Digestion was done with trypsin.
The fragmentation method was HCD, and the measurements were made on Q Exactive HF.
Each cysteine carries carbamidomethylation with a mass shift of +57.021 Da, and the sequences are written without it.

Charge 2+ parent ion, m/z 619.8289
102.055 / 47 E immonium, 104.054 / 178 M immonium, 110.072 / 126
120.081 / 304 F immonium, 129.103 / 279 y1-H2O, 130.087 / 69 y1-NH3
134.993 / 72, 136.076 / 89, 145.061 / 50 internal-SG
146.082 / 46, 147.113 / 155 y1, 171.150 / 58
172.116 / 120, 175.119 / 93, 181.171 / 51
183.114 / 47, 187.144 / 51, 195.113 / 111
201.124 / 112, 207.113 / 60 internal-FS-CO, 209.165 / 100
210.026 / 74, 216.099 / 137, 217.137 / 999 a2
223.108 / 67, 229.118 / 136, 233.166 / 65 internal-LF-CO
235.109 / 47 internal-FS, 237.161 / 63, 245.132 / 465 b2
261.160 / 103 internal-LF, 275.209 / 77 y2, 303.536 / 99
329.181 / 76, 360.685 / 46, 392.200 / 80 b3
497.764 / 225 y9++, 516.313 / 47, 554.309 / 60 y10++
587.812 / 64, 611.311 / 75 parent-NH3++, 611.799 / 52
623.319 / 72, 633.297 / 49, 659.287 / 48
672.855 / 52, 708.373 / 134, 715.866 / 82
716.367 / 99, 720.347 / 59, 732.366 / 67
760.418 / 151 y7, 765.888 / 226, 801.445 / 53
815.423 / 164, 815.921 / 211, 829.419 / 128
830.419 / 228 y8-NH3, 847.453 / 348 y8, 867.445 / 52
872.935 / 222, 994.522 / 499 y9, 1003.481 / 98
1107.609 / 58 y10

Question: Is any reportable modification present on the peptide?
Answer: None.

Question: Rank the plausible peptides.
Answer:
1. MLFSGDEALKK 0.99